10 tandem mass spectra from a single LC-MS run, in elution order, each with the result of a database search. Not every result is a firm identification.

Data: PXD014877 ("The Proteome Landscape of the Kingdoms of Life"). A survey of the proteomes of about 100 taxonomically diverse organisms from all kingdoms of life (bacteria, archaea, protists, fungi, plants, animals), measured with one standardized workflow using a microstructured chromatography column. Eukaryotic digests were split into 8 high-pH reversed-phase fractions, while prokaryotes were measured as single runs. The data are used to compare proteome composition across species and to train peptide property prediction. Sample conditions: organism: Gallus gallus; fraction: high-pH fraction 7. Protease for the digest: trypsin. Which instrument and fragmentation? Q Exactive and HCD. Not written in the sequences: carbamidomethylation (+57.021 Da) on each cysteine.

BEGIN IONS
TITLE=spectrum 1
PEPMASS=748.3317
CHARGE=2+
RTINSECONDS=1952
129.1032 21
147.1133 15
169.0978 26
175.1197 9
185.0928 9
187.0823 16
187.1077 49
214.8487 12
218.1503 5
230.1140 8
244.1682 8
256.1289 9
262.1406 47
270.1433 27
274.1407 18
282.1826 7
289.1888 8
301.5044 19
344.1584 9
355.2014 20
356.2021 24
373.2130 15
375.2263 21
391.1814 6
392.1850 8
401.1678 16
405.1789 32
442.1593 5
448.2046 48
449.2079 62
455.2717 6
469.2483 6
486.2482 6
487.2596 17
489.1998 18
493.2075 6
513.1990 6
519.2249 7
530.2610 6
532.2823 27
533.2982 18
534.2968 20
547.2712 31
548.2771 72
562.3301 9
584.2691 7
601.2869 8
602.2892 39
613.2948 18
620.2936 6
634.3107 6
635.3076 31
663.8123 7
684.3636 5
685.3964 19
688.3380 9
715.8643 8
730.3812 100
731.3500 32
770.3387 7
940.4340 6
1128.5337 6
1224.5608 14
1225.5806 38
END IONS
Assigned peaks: -
Match: none found

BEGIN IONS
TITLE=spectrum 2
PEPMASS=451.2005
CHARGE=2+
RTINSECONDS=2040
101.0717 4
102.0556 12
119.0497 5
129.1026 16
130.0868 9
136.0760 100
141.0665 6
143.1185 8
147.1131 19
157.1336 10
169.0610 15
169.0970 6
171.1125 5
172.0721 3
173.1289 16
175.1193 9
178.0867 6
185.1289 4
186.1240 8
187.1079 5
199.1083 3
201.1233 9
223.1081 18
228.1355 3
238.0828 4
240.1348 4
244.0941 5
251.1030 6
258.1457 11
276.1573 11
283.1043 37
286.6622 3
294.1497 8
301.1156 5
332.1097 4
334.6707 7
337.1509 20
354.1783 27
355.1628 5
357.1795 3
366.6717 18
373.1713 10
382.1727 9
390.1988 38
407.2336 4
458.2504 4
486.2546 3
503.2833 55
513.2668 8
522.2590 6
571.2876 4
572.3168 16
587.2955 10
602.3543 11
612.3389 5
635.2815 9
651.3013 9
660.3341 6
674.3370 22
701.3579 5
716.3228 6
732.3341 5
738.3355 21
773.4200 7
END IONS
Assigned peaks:
y(1) +K 147.1131
y(2) +M(ox) 294.1497
y(3) +L 407.2336
y(4) +D 522.2590
y(5) +E 651.3013
y(6) +S 738.3355
b(2) +YS 251.1030
y(1)-H2O 129.1026
y(1)-NH3 130.0868
y(6)-CH4SO 674.3370
a(2) 223.1081
internal SED 332.1097
imm(E) 102.0556
imm(Y) 136.0760
Match: YSEDLM(ox)K
Certainty: good

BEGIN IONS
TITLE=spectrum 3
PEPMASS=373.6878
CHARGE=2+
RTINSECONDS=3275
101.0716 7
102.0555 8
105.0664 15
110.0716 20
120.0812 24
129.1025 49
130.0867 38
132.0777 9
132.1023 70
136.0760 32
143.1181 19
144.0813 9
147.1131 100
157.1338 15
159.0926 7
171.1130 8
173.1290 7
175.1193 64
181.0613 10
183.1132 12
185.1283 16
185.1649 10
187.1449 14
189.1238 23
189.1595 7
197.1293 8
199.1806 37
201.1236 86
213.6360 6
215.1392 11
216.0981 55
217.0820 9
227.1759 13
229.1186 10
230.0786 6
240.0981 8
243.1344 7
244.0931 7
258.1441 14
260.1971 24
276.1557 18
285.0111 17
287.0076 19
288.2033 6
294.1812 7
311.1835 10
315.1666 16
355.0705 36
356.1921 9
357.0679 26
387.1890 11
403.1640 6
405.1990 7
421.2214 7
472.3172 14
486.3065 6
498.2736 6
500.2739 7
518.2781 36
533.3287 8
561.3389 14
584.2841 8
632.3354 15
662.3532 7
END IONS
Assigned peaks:
y(1) +L 132.1023
y(2) +G 189.1238
b(2) +SQ 216.0981
b(3) +V 315.1666
y(2)-H2O 171.1130
imm(Q) 101.0716
Match: SQVADGGL
Certainty: speculative

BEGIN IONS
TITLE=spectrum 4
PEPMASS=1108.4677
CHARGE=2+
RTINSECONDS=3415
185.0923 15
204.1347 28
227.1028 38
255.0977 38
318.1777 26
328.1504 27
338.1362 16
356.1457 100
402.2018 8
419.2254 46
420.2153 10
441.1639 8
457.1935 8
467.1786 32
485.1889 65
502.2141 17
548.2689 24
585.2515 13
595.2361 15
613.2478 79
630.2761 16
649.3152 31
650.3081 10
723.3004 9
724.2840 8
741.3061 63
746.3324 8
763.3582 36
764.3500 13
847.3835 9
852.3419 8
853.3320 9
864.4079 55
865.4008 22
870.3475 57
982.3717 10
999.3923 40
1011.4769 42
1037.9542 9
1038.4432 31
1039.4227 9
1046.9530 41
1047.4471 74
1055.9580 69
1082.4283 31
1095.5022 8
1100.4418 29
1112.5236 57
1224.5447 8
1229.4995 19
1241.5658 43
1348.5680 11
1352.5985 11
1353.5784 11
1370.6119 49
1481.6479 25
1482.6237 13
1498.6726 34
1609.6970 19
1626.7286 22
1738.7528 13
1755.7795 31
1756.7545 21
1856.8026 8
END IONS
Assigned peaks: -
Match: not identified

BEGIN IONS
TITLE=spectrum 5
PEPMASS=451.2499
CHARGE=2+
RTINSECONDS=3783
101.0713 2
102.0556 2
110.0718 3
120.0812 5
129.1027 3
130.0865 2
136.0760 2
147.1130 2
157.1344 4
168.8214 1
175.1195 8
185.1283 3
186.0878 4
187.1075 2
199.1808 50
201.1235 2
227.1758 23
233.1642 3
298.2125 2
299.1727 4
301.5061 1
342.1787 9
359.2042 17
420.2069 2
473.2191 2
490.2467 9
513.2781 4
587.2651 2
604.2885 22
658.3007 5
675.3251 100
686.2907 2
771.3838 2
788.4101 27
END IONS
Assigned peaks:
y(1) +R 175.1195
y(3) +PS 359.2042
y(4) +M 490.2467
y(5) +N 604.2885
y(6) +A 675.3251
y(7) +L 788.4101
b(2) +IL 227.1758
b(3) +A 298.2125
y(3)-NH3 342.1787
y(4)-NH3 473.2191
y(5)-NH3 587.2651
y(6)-NH3 658.3007
y(7)-NH3 771.3838
a(2) 199.1808
internal LA-CO 157.1344
internal LA 185.1283
internal AN 186.0878
internal LAN 299.1727
Match: ILANMPSR
Certainty: firm

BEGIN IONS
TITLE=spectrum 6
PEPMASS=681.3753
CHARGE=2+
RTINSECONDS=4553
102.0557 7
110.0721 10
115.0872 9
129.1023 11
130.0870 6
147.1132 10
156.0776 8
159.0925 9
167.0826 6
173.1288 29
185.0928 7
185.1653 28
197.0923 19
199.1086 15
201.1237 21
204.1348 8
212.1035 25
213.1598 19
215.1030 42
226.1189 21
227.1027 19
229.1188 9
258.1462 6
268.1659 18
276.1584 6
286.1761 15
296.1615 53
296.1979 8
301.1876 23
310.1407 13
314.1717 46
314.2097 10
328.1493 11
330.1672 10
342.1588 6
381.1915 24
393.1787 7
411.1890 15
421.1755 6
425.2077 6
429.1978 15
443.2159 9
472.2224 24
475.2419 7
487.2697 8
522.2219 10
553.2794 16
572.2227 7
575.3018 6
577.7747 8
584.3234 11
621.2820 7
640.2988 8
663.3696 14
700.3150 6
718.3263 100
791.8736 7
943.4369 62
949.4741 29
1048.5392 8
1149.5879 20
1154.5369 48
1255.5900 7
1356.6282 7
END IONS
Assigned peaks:
y(1) +K 147.1132
y(2) +G 204.1348
y(9) 949.4741
y(9)^2 475.2419
y(10) +V 1048.5392
y(11) +T 1149.5879
y(11)^2 575.3018
b(2) +IV 213.1598
b(3) +T 314.2097
y(1)-H2O 129.1023
y(1)-NH3 130.0870
y(3)-NH3 286.1761
b(3)-H2O 296.1979
a(2) 185.1653
imm(H) 110.0721
Match: IVTVSSATHYVGK
Certainty: fair

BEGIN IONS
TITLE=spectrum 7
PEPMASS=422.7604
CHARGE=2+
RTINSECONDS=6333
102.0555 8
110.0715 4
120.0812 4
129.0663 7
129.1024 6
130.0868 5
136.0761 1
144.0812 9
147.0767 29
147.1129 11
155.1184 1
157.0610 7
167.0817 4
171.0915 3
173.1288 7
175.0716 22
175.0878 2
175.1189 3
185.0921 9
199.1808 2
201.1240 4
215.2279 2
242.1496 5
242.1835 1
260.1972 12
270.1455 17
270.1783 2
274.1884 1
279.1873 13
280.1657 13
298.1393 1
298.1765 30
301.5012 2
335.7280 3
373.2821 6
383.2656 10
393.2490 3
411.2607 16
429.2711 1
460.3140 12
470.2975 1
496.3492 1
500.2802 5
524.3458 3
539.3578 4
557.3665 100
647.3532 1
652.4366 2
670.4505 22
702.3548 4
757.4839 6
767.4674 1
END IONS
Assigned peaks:
y(1) +K 147.1129
y(2) +L 260.1972
y(3) +L 373.2821
y(4) +S 460.3140
y(5) +P 557.3665
y(5)^2 279.1873
y(6) +L 670.4505
y(6)^2 335.7280
y(7) +S 757.4839
b(2) +SS 175.0716
y(1)-H2O 129.1024
y(1)-NH3 130.0868
y(5)-H2O 539.3578
y(5)-H2O^2 270.1783
y(6)-H2O 652.4366
b(2)-H2O 157.0610
b(3)-H2O 270.1455
a(2) 147.0767
internal PS-H2O 167.0817
internal SL-CO 173.1288
internal PS 185.0921
internal SL 201.1240
internal SLP-H2O 280.1657
internal SLP 298.1765
internal LPSL 411.2607
Match: SSLPSLLK
Certainty: good
Could also be: SSLPSLIK - speculative; SSIPSLLK - speculative
Leucine and isoleucine cannot be told apart here.

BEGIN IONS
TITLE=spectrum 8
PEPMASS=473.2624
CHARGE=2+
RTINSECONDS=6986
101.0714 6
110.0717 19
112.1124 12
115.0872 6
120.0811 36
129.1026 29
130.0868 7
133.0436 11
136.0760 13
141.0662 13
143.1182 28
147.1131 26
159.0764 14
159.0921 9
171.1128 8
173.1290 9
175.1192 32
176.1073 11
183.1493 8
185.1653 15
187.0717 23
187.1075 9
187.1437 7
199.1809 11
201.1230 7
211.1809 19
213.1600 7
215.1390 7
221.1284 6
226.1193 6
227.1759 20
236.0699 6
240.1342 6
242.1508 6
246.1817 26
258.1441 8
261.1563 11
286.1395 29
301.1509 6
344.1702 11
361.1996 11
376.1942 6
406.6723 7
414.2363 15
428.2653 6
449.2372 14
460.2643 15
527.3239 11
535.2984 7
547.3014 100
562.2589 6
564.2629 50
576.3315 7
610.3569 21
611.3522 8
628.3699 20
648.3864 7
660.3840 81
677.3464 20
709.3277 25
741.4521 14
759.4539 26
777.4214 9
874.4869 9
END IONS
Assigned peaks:
y(1) +R 175.1192
y(2) +W 361.1996
y(3) +V 460.2643
y(4) +S 547.3014
y(5) +L 660.3840
y(6) +V 759.4539
y(7) +D 874.4869
b(2) +AD 187.0717
b(3) +V 286.1395
y(2)-NH3 344.1702
a(2) 159.0764
a(3) 258.1441
imm(W) 159.0921
Match: ADVLSVWR
Certainty: firm

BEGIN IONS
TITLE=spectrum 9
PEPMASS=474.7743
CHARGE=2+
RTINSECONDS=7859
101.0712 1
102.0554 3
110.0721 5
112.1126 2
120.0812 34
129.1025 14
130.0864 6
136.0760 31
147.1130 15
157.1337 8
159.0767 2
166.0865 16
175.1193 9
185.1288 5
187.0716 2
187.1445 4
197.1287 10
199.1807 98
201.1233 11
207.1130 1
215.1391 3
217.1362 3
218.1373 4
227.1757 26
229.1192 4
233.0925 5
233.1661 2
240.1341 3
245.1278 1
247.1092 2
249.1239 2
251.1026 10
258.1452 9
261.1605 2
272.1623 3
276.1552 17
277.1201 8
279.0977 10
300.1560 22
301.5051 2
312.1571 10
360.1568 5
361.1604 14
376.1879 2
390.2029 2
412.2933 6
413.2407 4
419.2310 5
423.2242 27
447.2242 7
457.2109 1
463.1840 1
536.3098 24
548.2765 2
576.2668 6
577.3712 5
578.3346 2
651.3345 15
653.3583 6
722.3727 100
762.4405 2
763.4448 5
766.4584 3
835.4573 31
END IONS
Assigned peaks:
y(1) +K 147.1130
y(2) +E 276.1552
y(3) +F 423.2242
y(4) +I 536.3098
y(5) +D 651.3345
y(6) +A 722.3727
y(7) +L 835.4573
b(2) +LL 227.1757
b(4) +AD 413.2407
y(1)-H2O 129.1025
y(1)-NH3 130.0864
y(2)-H2O 258.1452
a(2) 199.1807
internal LA-CO 157.1337
internal AD-CO 159.0767
internal LA 185.1288
internal AD 187.0716
internal DI-CO 201.1233
internal DI 229.1192
internal IF-CO 233.1661
internal FE-CO 249.1239
internal IF 261.1605
internal FE 277.1201
internal LAD 300.1560
internal DIF 376.1879
internal IFE 390.2029
internal ADIF 447.2242
imm(E) 102.0554
imm(F) 120.0812
Match: LLADIFEK
Certainty: firm

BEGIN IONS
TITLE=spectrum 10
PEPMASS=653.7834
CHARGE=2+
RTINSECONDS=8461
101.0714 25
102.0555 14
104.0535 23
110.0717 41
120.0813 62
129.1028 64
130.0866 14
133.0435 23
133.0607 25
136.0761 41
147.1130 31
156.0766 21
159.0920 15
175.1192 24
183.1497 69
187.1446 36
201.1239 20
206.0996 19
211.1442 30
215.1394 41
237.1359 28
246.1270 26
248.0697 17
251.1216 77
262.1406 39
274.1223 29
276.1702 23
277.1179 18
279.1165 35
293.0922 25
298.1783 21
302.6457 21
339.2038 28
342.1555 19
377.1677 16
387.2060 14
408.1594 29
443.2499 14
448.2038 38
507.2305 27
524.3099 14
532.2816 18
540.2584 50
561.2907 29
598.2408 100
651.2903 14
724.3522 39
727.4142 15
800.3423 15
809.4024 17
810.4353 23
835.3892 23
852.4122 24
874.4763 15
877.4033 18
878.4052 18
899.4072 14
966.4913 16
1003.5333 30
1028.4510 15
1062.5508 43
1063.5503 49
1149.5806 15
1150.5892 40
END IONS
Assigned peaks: -
Match: no peptide assigned